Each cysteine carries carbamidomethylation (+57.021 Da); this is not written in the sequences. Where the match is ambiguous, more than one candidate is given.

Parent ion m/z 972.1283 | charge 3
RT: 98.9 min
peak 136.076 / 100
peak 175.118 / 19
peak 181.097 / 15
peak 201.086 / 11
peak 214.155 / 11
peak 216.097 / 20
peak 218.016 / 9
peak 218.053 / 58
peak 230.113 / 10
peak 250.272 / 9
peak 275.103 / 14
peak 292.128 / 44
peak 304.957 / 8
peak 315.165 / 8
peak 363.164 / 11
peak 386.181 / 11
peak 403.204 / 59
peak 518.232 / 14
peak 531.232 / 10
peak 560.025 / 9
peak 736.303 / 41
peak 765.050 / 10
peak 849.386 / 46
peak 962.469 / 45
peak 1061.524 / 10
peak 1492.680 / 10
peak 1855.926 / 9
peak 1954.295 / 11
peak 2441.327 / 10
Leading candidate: YQAELSQMQTQISETNVILSMDNNR at M+1 (85%)
Share of listed intensity explained: 71%; From protein: Keratin, type II cytoskeletal 1 (KRT1, P04264); Residues: 319-343; Observed mass: 2913.363 Da (M+1 peak); Residues the ladder does not order: Y1-Q2, E4-V17, S20-M21
Annotation:
136.076 Imm-Y
403.204 y3
849.386 y7
962.469 y8
292.128 b2
736.303 y6
216.097 internal SQ
175.118 y1
518.232 y4
275.103 b2-NH3
386.181 y3-NH3
201.086 internal AE
363.164 b3
230.113 internal QT
315.165 internal TNV

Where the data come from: The origin of the sample is Homo sapiens. Aqueous humor proteins digested for shotgun proteomics; label-free LC-MS/MS on a Q Exactive; MaxQuant search and label-free quantitation. Sample conditions: material: aqueous humor; method: label-free shotgun LC-MS/MS, Q Exactive. Fragmentation by HCD.